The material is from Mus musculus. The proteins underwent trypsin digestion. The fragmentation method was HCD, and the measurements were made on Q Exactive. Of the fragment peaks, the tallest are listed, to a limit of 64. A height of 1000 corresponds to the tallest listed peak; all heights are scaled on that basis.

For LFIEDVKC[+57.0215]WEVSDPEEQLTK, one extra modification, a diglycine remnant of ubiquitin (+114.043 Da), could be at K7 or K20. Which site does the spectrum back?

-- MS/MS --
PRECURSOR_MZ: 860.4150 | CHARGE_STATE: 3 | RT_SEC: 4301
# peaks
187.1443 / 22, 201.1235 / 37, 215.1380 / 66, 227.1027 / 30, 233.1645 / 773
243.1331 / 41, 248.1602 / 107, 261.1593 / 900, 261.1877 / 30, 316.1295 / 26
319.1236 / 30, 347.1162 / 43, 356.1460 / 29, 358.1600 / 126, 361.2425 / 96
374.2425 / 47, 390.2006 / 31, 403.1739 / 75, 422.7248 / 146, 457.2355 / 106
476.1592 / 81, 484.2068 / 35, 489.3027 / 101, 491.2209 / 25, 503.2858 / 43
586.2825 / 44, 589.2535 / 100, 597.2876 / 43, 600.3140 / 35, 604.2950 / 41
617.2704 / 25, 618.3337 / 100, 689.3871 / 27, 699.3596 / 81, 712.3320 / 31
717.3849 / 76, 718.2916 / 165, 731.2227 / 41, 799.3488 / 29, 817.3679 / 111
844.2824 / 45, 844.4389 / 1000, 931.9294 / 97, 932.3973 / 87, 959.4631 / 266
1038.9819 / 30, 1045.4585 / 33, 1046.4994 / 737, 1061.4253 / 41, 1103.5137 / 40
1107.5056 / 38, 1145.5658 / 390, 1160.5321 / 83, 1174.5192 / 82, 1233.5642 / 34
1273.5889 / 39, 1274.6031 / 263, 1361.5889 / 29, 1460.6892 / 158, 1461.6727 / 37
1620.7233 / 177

The evidence from y7 at 844.4389, y9 at 1046.4994 and y10 at 1145.5658 fits K7 and not K20. The modified site is K7, giving LFIEDVK[+114.0429]C[+57.0215]WEVSDPEEQLTK.

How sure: confident, 99%
Ions assigned:
mz,ion
844.4389,y7
261.1593,b2
233.1645,a2
1046.4994,y9
1145.5658,y10
959.4631,y8
1274.6031,y11
1620.7233,y13
718.2916,internal-K[+114.0429]C[+57.0215]WE
1460.6892,y12
422.7248,y7 2+
358.1600,internal-IED
248.1602,y2
489.3027,y4
589.2535,internal-K[+114.0429]C[+57.0215]W
931.9294,y14 2+
361.2425,y3
699.3596,b6-H2O
476.1592,internal-C[+57.0215]WE
717.3849,b6
403.1739,internal-K[+114.0429]C[+57.0215]
215.1380,internal-LT
374.2425,b3
586.2825,internal-EDVK[+114.0429]
347.1162,internal-C[+57.0215]W
597.2876,internal-PEEQL
503.2858,b4
243.1331,internal-IE
1103.5137,y17 2+
484.2068,internal-PEEQ
1233.5642,y19 2+
390.2006,internal-FIE
1038.9819,y16 2+
319.1236,internal-C[+57.0215]W-CO
227.1027,internal-PE
356.1460,internal-PEE
689.3871,a6
316.1295,internal-WE
617.2704,internal-DVK[+114.0429]C[+57.0215]
187.1443,internal-LT-CO